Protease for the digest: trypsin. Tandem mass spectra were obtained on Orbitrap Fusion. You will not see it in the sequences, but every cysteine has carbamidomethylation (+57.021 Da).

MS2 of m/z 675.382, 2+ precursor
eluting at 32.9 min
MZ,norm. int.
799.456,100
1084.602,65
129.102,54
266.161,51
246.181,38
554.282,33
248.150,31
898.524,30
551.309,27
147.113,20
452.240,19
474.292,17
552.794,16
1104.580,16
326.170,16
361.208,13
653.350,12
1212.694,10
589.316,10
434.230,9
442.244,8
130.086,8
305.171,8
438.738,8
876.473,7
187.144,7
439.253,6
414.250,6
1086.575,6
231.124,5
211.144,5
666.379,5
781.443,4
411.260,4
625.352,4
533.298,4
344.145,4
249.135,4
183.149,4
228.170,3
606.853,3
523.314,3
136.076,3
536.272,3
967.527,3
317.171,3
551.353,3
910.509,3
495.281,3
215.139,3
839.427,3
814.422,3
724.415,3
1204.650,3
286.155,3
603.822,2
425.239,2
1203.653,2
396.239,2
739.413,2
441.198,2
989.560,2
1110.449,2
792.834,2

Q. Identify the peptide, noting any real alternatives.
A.
* HKWVPLDIDVK (prob. 99%)

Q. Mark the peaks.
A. 129.102 -> y1-H2O; 130.086 -> y1-NH3; 147.113 -> y1; 183.149 -> int PL-CO; 211.144 -> int PL; 228.170 -> y2-H2O; 246.181 -> y2; 248.150 -> b2-H2O; 249.135 -> b2-NH3; 266.161 -> b2; 286.155 -> y5-H2O^2+; 326.170 -> int PLD; 344.145 -> int DID; 361.208 -> y3; 414.250 -> int KWV; 425.239 -> int VPLD; 434.230 -> b3-H2O; 438.738 -> b7^2+; 439.253 -> int PLDI; 452.240 -> b3; 474.292 -> y4; 495.281 -> b8^2+; 523.314 -> a4; 533.298 -> b4-H2O; 551.309 -> b4; 552.794 -> b9^2+; 554.282 -> int PLDID; 589.316 -> y5; 606.853 -> y10^2+; 653.350 -> int PLDIDV; 666.379 -> p-H2O^2+; 781.443 -> y7-H2O; 799.456 -> y7; 876.473 -> b7; 898.524 -> y8; 989.560 -> b8; 1084.602 -> y9; 1086.575 -> b9-H2O; 1104.580 -> b9; 1203.653 -> b10; 1204.650 -> b10 iso1; 1212.694 -> y10

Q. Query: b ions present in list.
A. b2, b3, b4, b7, b8, b9 and b10.